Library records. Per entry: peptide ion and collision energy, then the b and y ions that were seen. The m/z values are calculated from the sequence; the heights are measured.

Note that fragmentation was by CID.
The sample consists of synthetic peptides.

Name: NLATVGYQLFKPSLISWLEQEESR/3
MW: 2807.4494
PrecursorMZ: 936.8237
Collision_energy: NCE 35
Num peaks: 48
262.151 3 y2
299.171 3 b3
389.172 2 y6++
391.194 12 y3
400.219 4 b4
499.287 6 b5
520.236 18 y4
538.754 8 y8++
556.309 4 b6
582.270 7 y9++
638.812 7 y10++
648.295 36 y5
666.869 2 b12++
695.354 2 y11++
710.385 2 b13++
719.372 7 b7
738.870 6 y12++
777.337 91 y6
787.396 100 y13++
823.469 19 b15++
847.431 12 b8
851.444 76 y14++
866.985 10 b16++
890.421 64 y7
924.978 61 y15++
960.025 4 b17++
960.515 14 b9
981.520 18 y16++
1045.549 14 y17++
1076.501 37 y8
1081.088 22 b19++
1107.583 45 b10
1127.081 8 y18++
1155.592 100 y19++
1163.533 63 y9
1205.126 35 y20++
1235.678 61 b11
1276.617 15 y10
1332.731 1 b12
1347.710 3 y23++
1389.701 1 y11
1419.763 2 b13
1476.733 1 y12
1532.847 2 b14
1573.786 26 y13
1645.931 13 b15
1732.963 3 b16
1919.043 1 b17

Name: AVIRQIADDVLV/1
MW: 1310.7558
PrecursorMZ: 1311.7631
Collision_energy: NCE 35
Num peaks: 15
440.298 4 b4
560.293 1 y5
568.357 2 b5
631.330 1 y6
681.441 1 b6
744.414 1 y7
752.478 3 b7
867.505 82 b8
872.472 1 y8
982.532 100 b9
1028.573 1 y9
1081.600 4 b10
1141.658 1 y10
1194.684 10 b11
1240.726 1 y11

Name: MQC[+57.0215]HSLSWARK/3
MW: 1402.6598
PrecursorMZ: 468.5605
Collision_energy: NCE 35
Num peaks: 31
147.113 1 y1
152.111 1 y2++
187.629 1 y3++
260.106 10 b2
279.102 1 b4++
280.669 3 y4++
303.214 1 y2
322.618 2 b5++
324.185 8 y5++
374.251 7 y3
379.160 2 b6++
380.727 2 y6++
420.137 4 b3
422.676 2 b7++
424.243 5 y7++
492.772 7 y8++
515.715 1 b8++
551.234 1 b9++
557.196 3 b4
560.330 10 y4
572.788 100 y9++
629.284 9 b10++
636.817 43 y10++
644.228 2 b5
647.362 18 y5
757.312 2 b6
760.446 2 y6
844.344 1 b7
847.478 2 y7
984.537 1 y8
1101.460 1 b9

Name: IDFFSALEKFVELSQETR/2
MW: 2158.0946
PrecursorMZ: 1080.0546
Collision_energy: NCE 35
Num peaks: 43
376.187 5 b3
405.209 2 y3
523.255 2 b4
526.277 1 b9++
533.268 4 y4
554.785 1 y9++
599.811 1 b10++
610.287 3 b5
618.833 3 y10++
620.300 25 y5
649.345 1 b11++
681.324 13 b6
683.354 3 y11++
733.384 29 y6
739.896 3 y12++
770.408 1 b13++
775.415 6 y13++
794.408 6 b7
818.931 6 y14++
862.427 41 y7
892.465 10 y15++
923.451 14 b8
942.475 1 b16++
961.495 43 y8
965.999 100 y16++
1023.513 14 y17++
1051.546 6 b9
1108.563 81 y9
1198.614 22 b10
1236.658 53 y10
1297.683 15 b11
1365.701 50 y11
1426.725 12 b12
1478.785 27 y12
1539.809 5 b13
1549.822 14 y13
1626.841 2 b14
1636.854 11 y14
1754.900 1 b15
1783.922 1 y15
1883.943 4 b16
1930.991 1 y16
1984.990 2 b17

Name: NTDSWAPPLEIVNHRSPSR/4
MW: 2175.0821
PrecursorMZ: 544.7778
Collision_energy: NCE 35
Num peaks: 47
175.119 2 y1
201.450 1 y5+++
216.098 17 b2
223.622 1 y4++
247.137 2 y6+++
262.151 1 y2
285.151 1 y7+++
301.672 1 y5++
318.174 1 y8+++
331.125 3 b3
355.869 4 y9+++
359.204 2 y3
370.202 1 y6++
398.883 2 y10+++
418.157 7 b4
427.223 5 y7++
436.577 1 y11+++
446.236 2 y4
468.928 5 y12+++
476.757 6 y8++
524.958 52 y14+++
577.625 2 b15+++
597.821 17 y10++
602.337 1 y5
604.236 5 b5
606.636 1 b16+++
615.995 53 y16+++
638.987 6 b17+++
654.338 100 y17+++
654.363 100 y11++
667.997 2 b18+++
675.273 10 b6
688.020 10 y18+++
702.889 62 y12++
751.415 66 y13++
772.326 2 b7
786.934 23 y14++
787.884 9 b14++
853.439 1 y7
865.934 1 b15++
869.379 1 b8
879.974 1 y15++
923.490 1 y16++
952.507 1 y8
1001.492 1 b18++
1111.505 1 b10
1437.701 1 b13

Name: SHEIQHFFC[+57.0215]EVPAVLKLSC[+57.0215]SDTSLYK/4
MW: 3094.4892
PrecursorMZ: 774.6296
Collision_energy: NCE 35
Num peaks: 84
225.098 2 b2
234.116 1 b4++
255.650 1 y4++
293.808 1 b7+++
298.145 1 b5++
306.174 1 y5++
310.176 2 y2
354.141 3 b3
363.687 1 y6++
366.675 6 b6++
396.175 1 b9+++
407.203 1 y7++
423.260 1 y3
439.189 2 b10+++
440.209 7 b7++
467.225 2 b4
472.212 1 b11+++
472.246 1 y12+++
487.218 2 y8++
504.563 2 b12+++
505.269 1 y13+++
510.292 3 y4
513.743 5 b8++
528.242 2 b13+++
530.734 2 y9++
561.265 16 b14+++
561.299 16 y15+++
587.276 3 y10++
593.759 8 b9++
594.322 3 y16+++
595.283 5 b5
611.340 7 y5
637.336 3 y17+++
651.324 7 y11++
658.280 37 b10++
679.352 9 b17+++
690.680 5 y18+++
707.814 35 b11++
707.866 35 y12++
708.363 39 b18+++
726.367 9 y6
732.342 11 b6
739.703 9 y19+++
756.340 80 b12++
757.400 26 y13++
761.706 17 b19+++
791.859 6 b13++
792.919 5 y14++
813.399 5 y7
829.059 2 b21+++
841.393 100 b14++
841.445 100 y15++
879.411 7 b7
890.979 5 y16++
891.753 7 b23+++
897.935 8 b15++
914.792 11 y23+++
929.447 2 b24+++
955.501 11 y17++
957.807 12 y24+++
973.430 8 y8
1003.493 4 y25+++
1018.525 4 b17++
1026.479 7 b8
1035.516 15 y18++
1060.462 15 y9
1109.050 17 y19++
1173.546 10 y10
1182.584 3 y20++
1185.572 1 b20++
1186.510 1 b9
1293.609 1 b22++
1301.641 3 y11
1315.143 1 y22++
1315.552 1 b10
1337.125 1 b23++
1371.685 1 y23++
1393.667 2 b24++
1414.621 6 b11
1414.725 6 y12
1436.206 1 y24++
1582.711 1 b13
1681.779 1 b14
1681.883 1 y15

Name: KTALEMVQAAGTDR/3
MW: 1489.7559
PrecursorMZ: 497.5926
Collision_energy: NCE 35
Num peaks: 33
175.119 3 y1
230.150 1 b2
260.130 4 y5++
272.160 2 b5++
290.146 3 y2
295.648 7 y6++
301.187 2 b3
337.681 3 b6++
359.678 13 y7++
387.215 13 b7++
391.194 9 y3
409.212 5 y8++
414.271 10 b4
448.215 80 y4
451.244 33 b8++
486.763 68 b9++
519.252 31 y5
522.281 100 b10++
539.253 6 y10++
543.314 8 b5
550.792 17 b11++
590.289 27 y6
601.316 6 b12++
631.314 9 y12++
658.829 6 b13++
674.354 10 b6
681.838 5 y13++
718.348 9 y7
773.423 15 b7
817.416 2 y8
901.481 5 b8
972.518 2 b9
1043.555 1 b10

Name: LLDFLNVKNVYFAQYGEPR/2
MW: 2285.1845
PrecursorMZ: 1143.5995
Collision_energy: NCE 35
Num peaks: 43
342.202 2 b3
401.214 1 y3
458.236 5 y4
489.271 5 b4
529.306 1 b9++
565.767 1 y9++
602.355 3 b5
615.301 1 y10++
621.299 13 y5
660.372 1 b11++
672.323 1 y11++
716.398 5 b6
736.370 3 y12++
749.358 11 y6
769.424 1 b13++
785.904 2 y13++
815.466 16 b7
820.395 25 y7
842.926 7 y14++
899.468 7 y15++
914.985 1 b15++
943.496 3 b16++
943.561 3 b8
967.463 34 y8
1008.017 1 b17++
1056.544 1 b18++
1057.604 8 b9
1087.057 3 y18++
1130.526 58 y9
1156.672 8 b10
1229.595 35 y10
1319.736 7 b11
1343.638 100 y11
1466.804 4 b12
1471.733 89 y12
1537.841 3 b13
1570.801 21 y13
1665.900 4 b14
1684.844 23 y14
1797.928 4 y15
1828.963 2 b15
1885.985 1 b16
1944.997 1 y16

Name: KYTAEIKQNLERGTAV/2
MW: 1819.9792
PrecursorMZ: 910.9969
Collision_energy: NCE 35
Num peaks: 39
290.171 1 y3
292.166 2 b2
347.193 1 y4
393.213 2 b3
430.235 1 y8++
464.250 3 b4
494.265 1 y9++
503.294 16 y5
558.312 2 y10++
593.293 11 b5
614.854 4 y11++
632.336 12 y6
659.854 2 b11++
679.375 3 y12++
706.377 29 b6
714.894 3 y13++
737.904 29 b12++
745.420 9 y7
765.418 25 y14++
766.415 15 b13++
816.939 62 b14++
834.472 29 b7
846.949 41 y15++
852.457 100 b15++
859.463 30 y8
962.531 7 b8
987.522 49 y9
1076.573 5 b9
1115.617 58 y10
1189.658 8 b10
1228.701 36 y11
1318.700 12 b11
1357.743 14 y12
1428.781 11 y13
1474.801 1 b12
1529.828 6 y14
1531.823 1 b13
1632.870 1 b14
1692.891 1 y15